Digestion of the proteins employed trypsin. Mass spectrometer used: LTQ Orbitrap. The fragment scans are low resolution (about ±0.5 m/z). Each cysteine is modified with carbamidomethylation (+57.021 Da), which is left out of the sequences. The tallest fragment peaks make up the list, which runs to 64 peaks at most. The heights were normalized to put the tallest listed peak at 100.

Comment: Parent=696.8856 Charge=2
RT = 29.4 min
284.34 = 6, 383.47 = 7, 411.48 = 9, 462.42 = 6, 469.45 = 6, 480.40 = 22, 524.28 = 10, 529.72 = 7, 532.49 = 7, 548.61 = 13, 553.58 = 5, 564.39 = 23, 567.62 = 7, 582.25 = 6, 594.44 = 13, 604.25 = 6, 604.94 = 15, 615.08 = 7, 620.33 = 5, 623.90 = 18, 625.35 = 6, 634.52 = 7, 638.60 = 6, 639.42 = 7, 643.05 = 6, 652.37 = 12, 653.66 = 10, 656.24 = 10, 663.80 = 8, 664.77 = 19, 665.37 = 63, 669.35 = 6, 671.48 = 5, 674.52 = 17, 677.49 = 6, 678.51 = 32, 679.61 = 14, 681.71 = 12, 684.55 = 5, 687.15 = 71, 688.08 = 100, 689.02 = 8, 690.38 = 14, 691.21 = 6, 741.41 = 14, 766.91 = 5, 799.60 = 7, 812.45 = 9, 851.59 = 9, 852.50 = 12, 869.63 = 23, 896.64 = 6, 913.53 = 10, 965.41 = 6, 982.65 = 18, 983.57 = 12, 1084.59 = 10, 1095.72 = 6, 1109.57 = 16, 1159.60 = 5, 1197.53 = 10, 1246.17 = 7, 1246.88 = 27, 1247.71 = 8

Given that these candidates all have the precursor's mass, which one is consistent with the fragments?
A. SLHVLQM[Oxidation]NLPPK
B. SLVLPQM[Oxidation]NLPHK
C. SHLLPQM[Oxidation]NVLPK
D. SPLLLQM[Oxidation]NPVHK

D, peptide SPLLLQM[Oxidation]NPVHK.

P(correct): 99%
What each peak is: 284.34 (y2) | 480.40 (y4) | 594.44 (y5) | 741.41 (y6) | 869.63 (y7) | 982.65 (y8) | 1095.72 (y9) | 548.61 (y9^2+) | 604.94 (y10^2+) | 653.66 (y11^2+) | 411.48 (b4) | 524.28 (b5) | 652.37 (b6) | 799.60 (b7) | 913.53 (b8) | 1109.57 (b10) | 1246.88 (b11) | 623.90 (b11^2+) | 462.42 (y4-H2O) | 852.50 (y7-NH3) | 634.52 (b6-H2O) | 896.64 (b8-NH3) | 688.08 (prec-H2O^2+) | 983.57 (y8 13C) | 1247.71 (b11 13C)